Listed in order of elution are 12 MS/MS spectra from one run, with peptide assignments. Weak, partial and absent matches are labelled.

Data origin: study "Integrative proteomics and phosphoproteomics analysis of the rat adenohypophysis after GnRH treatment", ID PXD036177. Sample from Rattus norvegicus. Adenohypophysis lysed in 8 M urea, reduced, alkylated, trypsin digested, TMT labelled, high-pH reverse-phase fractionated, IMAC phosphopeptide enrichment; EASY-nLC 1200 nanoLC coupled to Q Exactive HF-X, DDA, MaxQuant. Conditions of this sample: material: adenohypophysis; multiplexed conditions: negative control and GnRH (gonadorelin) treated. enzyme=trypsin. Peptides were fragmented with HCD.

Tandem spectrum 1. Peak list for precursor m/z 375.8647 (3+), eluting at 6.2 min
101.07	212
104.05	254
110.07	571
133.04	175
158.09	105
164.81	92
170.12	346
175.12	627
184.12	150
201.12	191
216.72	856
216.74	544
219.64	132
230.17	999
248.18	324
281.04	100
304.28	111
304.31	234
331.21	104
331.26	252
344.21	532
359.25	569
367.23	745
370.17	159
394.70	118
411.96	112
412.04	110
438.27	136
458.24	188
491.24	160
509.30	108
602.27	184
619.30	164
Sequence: no reliable match

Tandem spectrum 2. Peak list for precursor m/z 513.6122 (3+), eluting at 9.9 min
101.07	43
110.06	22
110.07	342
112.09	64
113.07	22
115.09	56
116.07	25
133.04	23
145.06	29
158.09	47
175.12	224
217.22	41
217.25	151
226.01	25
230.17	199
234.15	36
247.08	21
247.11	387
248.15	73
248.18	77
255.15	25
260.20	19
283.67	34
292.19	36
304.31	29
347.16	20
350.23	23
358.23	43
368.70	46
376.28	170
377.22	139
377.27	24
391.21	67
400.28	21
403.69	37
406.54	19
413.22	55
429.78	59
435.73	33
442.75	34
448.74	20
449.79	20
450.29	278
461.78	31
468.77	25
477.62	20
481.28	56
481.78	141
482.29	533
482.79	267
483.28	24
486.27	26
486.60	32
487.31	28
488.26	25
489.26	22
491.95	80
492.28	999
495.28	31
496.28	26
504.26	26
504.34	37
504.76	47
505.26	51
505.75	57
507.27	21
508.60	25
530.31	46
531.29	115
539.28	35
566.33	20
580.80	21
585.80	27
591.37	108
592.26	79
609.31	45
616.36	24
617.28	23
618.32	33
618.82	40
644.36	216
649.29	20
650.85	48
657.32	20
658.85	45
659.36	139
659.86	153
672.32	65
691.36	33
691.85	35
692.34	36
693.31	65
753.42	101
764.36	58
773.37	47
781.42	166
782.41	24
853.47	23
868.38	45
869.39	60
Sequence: unassigned

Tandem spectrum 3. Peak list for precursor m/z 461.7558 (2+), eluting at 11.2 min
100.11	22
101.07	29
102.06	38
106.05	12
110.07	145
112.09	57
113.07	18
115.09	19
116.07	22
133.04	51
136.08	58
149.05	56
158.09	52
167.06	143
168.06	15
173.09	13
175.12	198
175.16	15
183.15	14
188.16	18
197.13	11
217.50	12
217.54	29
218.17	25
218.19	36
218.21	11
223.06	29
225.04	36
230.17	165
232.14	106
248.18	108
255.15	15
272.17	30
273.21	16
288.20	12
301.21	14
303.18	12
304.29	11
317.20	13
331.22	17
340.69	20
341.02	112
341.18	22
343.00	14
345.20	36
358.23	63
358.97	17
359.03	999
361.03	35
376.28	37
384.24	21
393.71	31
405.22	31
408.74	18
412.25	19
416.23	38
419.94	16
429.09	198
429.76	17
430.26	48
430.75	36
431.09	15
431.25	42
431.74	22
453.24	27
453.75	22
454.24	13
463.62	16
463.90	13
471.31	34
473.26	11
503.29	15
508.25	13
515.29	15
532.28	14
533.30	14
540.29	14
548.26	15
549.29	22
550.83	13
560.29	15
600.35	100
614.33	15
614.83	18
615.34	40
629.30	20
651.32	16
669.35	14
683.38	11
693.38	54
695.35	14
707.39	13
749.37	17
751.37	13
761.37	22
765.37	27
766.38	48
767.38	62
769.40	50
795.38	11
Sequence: unknown

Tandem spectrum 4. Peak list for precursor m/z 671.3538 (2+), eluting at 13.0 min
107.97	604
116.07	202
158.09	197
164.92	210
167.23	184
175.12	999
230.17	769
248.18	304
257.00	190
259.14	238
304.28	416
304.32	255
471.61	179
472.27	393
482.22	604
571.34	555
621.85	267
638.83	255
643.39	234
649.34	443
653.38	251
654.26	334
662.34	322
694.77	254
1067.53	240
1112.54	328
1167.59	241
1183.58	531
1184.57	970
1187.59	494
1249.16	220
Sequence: none found

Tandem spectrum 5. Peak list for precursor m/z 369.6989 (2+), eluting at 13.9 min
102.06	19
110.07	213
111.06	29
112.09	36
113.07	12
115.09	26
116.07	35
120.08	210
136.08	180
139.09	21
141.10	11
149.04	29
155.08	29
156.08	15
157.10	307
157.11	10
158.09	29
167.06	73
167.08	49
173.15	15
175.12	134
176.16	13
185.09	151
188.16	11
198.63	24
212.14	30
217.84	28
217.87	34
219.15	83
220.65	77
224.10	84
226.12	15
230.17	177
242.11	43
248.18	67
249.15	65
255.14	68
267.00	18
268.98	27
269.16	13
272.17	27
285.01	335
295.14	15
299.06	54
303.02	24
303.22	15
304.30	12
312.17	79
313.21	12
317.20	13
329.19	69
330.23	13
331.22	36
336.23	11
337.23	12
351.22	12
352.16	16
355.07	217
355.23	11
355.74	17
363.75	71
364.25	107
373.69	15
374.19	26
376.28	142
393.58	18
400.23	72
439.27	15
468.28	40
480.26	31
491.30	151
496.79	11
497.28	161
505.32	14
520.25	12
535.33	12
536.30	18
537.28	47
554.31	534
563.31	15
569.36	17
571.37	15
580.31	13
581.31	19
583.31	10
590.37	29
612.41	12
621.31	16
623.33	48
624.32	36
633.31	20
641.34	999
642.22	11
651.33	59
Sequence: no reliable match

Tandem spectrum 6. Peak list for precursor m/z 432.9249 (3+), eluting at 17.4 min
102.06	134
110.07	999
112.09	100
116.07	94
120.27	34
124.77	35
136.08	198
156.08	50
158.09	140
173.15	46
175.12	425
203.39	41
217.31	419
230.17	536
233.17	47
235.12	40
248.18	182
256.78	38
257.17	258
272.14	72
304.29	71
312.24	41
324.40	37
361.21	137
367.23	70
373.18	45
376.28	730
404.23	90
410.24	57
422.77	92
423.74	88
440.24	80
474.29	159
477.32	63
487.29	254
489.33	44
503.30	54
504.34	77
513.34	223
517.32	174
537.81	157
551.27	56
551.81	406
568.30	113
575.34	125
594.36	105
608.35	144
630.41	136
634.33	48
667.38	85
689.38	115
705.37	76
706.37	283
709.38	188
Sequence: (+229.16)-SSILVQHQR 80%
Peak assignments: 110.07 -> immonium H | 230.17 -> cleaved tag | 175.12 -> y1 | 517.32 -> b3 | 158.09 -> y1-NH3 | 630.41 -> b4 | 568.30 -> y4 | 112.09 -> immonium R-NH3 | 404.23 -> b2 | 440.24 -> y3 | 551.27 -> y4-NH3 | 489.33 -> a3

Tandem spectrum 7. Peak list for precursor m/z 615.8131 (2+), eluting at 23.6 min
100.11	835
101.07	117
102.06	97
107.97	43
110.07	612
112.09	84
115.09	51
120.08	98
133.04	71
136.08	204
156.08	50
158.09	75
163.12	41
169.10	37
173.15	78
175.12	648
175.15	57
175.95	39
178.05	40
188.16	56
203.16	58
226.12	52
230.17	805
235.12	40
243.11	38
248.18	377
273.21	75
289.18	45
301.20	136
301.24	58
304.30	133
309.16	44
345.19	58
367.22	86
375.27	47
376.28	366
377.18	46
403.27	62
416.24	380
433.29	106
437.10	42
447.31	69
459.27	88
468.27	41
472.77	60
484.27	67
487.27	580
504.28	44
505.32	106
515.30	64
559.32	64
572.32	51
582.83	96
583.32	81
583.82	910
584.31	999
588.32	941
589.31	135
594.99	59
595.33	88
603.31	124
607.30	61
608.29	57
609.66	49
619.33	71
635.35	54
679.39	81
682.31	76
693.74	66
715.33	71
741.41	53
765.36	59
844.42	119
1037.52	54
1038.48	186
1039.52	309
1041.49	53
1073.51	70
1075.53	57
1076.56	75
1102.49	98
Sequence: no peptide assigned

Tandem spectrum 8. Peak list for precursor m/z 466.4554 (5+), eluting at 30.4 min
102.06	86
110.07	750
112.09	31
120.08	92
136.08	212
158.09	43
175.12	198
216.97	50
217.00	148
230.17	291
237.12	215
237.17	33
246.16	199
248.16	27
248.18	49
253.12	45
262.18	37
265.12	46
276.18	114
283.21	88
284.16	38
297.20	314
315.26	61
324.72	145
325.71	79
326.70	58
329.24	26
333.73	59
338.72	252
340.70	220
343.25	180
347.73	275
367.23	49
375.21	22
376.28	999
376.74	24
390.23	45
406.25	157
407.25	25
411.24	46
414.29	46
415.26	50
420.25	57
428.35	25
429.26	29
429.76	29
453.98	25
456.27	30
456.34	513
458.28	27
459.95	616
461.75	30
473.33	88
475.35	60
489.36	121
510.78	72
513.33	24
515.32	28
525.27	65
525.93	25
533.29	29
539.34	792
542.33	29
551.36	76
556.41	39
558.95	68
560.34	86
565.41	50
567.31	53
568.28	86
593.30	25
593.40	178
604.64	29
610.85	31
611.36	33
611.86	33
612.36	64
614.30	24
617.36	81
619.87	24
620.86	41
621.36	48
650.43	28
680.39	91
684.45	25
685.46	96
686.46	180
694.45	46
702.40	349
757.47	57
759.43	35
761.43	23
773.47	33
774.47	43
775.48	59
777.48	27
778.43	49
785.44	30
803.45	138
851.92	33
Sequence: unassigned

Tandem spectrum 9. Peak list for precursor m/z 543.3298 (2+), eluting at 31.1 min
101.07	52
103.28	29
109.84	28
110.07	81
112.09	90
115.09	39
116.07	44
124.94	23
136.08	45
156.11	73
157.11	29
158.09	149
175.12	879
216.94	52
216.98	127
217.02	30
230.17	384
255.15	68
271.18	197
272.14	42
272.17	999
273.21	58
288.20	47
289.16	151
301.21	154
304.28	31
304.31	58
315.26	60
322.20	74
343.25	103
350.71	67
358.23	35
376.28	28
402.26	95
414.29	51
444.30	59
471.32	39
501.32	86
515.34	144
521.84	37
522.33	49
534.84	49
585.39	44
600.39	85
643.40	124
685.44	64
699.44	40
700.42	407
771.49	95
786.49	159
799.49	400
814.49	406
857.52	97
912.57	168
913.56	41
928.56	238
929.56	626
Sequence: unknown

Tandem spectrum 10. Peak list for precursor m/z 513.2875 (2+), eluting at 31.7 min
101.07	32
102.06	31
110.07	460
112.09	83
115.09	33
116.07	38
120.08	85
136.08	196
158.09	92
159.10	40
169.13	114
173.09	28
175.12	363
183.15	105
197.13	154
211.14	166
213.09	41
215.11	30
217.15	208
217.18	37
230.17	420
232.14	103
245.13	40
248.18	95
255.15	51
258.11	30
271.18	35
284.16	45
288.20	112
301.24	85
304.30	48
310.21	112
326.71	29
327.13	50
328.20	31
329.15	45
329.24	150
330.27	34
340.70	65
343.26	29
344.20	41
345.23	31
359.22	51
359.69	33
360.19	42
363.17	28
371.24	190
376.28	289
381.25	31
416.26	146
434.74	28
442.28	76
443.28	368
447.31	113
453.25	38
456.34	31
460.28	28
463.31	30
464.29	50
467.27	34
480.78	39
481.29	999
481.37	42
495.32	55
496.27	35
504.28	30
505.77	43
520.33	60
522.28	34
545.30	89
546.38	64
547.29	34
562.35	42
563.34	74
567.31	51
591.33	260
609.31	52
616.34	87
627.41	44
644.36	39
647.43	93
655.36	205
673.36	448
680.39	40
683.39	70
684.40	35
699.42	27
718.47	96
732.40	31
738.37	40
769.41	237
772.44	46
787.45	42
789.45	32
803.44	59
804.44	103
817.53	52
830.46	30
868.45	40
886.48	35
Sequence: no peptide assigned

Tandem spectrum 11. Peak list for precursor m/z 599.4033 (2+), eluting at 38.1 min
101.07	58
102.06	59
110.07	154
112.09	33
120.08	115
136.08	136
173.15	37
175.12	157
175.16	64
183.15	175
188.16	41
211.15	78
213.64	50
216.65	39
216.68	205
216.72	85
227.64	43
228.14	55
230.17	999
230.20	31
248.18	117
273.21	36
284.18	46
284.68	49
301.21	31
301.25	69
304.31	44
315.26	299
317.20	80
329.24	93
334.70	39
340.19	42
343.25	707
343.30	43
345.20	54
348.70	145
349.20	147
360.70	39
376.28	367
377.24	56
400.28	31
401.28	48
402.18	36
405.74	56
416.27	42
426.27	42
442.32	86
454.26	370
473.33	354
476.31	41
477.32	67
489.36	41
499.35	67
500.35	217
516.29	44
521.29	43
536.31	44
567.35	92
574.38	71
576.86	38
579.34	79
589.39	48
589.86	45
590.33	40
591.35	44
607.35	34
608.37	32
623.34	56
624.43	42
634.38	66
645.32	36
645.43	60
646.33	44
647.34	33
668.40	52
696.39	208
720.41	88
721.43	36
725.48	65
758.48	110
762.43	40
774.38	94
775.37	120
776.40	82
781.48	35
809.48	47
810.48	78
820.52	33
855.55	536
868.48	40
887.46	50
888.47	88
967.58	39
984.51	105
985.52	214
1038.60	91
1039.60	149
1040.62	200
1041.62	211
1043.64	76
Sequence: (+229.16)-LPLATPK(+229.16) 55%
Peak assignments: 230.17 -> cleaved tag | 343.25 -> b1 | 855.55 -> y6 | 376.28 -> y1 | 473.33 -> y2 | 315.26 -> a1 | 574.38 -> y3 | 725.48 -> b5 | 645.43 -> y4 | 624.43 -> b4
Apparently also in the isolation window: (+229.16)-SHLELPLEENLNR/3 at m/z 598.33, with 175.12 -> y1 | 454.26 -> b2 | 516.29 -> y4 | 567.35 -> b3 | 696.39 -> b4 | 774.38 -> y6 | 887.46 -> y7 | 984.51 -> y8

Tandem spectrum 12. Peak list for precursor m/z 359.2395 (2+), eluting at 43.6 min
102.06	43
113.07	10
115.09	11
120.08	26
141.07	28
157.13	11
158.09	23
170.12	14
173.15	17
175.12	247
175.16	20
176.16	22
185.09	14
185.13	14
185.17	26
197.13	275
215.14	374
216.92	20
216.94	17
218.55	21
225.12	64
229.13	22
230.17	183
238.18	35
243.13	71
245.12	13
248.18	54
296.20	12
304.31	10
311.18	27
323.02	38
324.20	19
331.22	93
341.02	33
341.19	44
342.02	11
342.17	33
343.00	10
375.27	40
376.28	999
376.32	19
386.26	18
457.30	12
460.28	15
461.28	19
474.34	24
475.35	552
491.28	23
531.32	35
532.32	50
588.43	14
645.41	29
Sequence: no confident match